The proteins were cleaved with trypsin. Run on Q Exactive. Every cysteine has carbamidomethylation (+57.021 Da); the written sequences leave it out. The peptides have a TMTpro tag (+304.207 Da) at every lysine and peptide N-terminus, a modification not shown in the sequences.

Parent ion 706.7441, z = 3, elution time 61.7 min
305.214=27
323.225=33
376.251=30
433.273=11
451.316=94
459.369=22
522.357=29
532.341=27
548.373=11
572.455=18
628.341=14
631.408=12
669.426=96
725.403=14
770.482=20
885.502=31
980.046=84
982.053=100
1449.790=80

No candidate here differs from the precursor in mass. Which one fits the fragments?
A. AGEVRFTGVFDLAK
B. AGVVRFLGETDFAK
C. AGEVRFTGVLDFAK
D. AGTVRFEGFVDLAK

AGVVRFLGETDFAK, listed as B.

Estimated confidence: 0.99
Explained peaks:
451.32 y1 +K
522.36 y2 +A
669.43 y3 +F
885.50 y5 +TD
376.25 b1 +A
433.27 b2 +G
532.34 b3 +V
631.41 b4 +V
1449.79 b11
725.40 b11^2
770.48 b5-17
305.21 intact tag